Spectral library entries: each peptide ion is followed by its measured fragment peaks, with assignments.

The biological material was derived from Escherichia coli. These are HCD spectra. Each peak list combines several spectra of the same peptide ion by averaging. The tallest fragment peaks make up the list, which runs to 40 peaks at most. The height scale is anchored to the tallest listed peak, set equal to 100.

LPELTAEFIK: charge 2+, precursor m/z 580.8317
120.081=36[imm(F)] 129.102=24[y1-18] 130.087=24[y1-17] 136.076=14
141.102=48 147.113=39[y1] 169.098=35 169.134=73
173.129=17 175.119=18 183.150=25[a2] 187.144=17
197.129=40 199.108=56 211.144=21[b2] 227.103=83
260.197=18[y2] 302.135=13[internal-TAE] 303.178=19 326.171=14
340.187=35[b3] 407.265=22[y3] 440.237=33 441.195=14
448.734=13 449.200=12[internal-TAEF] 497.260=79 524.290=62[y9(2+)]
536.308=13[y4] 553.321=43 607.345=20[y5] 668.349=32
691.339=12 708.393=56[y6] 797.390=100 821.478=76[y7]
896.458=42 950.521=60[y8] 993.512=75 1047.576=23[y9]
Confidence: 99%

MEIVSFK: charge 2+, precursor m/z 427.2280
61.011=10 70.066=66 72.081=42[imm(V)] 84.045=11[imm(E-18)]
84.081=14[imm(K-17)] 86.097=100[imm(L/I)] 102.055=13[imm(E)] 104.053=100[imm(M)]
110.072=11 120.081=54[imm(F)] 129.102=31[y1-18] 130.087=13[y1-17]
136.076=8 147.113=32[y1] 169.134=8 170.063=9
173.129=7 175.119=8 183.150=8 185.165=24[internal-IV-28]
188.074=34 197.129=9 200.140=20 211.144=15
213.160=15[internal-IV] 215.139=10[internal-EI-28] 219.150=16 226.119=21
233.096=58[a2] 243.134=9[internal-EI] 261.091=42[b2] 294.182=26[y2]
308.198=7 310.213=7 330.203=16 381.214=49[y3]
480.283=26[y4] 593.366=36[y5] 704.398=7[y6-18] 722.409=25[y6]
Confidence: 99%

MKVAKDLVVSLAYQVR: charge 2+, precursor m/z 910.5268
129.102=74 136.076=7[imm(Y)] 140.303=5 147.113=6
175.119=20[y1] 200.139=11[internal-AK] 201.124=5[internal-SL] 228.135=9[internal-QV]
256.166=16 260.143=37[b2] 327.203=29 331.183=10
341.201=13[b3-18] 359.211=47[b3] 402.249=11[y3] 414.236=7[internal-VAKD]
430.249=29[b4] 558.344=20[b5] 565.310=13[y4] 636.347=21[y5]
655.357=15[b6-18] 673.372=14[b6] 695.907=9[y12(2+)] 731.427=10[y13(2+)]
749.432=16[y6] 780.960=13[y14(2+)] 786.457=20[b7] 836.463=63[y7]
845.008=9[y15(2+)] 885.524=29[b8] 901.527=7[precursor-18(2+)] 935.532=90[y8]
984.594=19[b9] 1034.600=62[y9] 1147.686=49[y10] 1255.742=5[b12]
1262.713=100[y11] 1390.809=44[y12] 1461.845=48[y13] 1560.914=17[y14]
Confidence: 99%